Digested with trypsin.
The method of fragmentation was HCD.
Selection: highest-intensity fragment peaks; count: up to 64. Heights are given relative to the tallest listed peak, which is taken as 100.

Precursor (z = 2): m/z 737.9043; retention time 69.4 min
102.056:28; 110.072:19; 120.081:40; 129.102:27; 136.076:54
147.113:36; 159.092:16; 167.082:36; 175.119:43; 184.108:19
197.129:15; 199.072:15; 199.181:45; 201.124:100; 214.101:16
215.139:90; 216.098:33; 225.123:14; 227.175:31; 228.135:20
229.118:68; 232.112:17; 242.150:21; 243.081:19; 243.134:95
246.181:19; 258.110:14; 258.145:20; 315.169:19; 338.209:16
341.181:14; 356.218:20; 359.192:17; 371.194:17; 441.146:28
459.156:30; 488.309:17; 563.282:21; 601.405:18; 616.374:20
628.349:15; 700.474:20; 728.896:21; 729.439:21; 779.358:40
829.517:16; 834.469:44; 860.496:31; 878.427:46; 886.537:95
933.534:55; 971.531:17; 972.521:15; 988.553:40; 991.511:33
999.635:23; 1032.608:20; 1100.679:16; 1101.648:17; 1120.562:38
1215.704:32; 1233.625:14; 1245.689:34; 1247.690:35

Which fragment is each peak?
- y1 +R, 175.12
- y5, 601.41
- y6 +V, 700.47
- y7 +E, 829.52
- y8 +G, 886.54
- y9 +L, 999.64
- y10 +T, 1100.68
- y11 +D, 1215.70
- b2-NH3, 243.08
- b4-NH3, 459.16
- a2, 232.11
- precursor-H2O(2+), 728.90
- immonium E, 102.06

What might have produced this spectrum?
QMDTLGEVVTLIR 0.99

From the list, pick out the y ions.
y1, y5, y6, y7, y8, y9, y10 and y11.